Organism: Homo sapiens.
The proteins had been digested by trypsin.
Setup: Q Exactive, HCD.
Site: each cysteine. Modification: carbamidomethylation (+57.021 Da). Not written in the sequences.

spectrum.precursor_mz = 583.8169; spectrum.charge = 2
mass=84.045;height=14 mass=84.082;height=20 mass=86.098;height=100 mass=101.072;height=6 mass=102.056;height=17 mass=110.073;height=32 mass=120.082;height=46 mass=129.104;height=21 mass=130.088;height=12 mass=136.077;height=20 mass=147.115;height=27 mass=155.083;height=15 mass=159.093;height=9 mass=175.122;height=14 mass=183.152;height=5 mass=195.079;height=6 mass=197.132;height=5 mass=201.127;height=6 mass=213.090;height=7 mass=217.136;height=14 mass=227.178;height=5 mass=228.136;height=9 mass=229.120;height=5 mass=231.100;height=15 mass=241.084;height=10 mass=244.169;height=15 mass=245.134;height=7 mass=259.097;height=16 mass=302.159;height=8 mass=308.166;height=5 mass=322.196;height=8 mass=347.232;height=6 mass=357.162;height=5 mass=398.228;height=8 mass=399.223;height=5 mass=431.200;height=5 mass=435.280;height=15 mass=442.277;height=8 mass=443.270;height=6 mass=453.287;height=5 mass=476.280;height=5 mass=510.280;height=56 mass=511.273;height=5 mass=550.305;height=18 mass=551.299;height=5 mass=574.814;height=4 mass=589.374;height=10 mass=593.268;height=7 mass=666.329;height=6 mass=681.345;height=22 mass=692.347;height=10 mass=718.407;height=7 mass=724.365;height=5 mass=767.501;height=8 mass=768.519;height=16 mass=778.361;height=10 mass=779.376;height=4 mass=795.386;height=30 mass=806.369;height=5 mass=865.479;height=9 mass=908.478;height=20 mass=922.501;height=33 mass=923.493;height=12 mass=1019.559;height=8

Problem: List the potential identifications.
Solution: FPGFEIETVK, 99%

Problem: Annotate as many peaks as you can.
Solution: 86.098 = imm L/I; 510.280 = y9 2+; 120.082 = imm F; 922.501 = y8; 147.115 = y1; 129.104 = y1-H2O; 84.082 = imm K-NH3; 102.056 = imm E; 84.045 = imm E-H2O; 217.136 = a2; 130.088 = y1-NH3; 865.479 = y7; 1019.559 = y9; 302.159 = b3; 718.407 = y6; 245.134 = b2; 347.232 = y3; 476.280 = y4; 431.200 = int(PGFE); 574.814 = prec-H2O 2+

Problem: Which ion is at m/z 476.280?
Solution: m/z 476.280 is assigned as y4, that is, the last 4 residues (ETVK), charge 1+.

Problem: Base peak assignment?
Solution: The ion at m/z 86.098 is imm L/I, corresponding to the immonium ion of leucine or isoleucine.

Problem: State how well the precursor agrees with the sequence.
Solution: Theoretical m/z = 583.8082, thus error = +14.8 ppm.

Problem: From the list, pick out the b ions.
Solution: b2 and b3.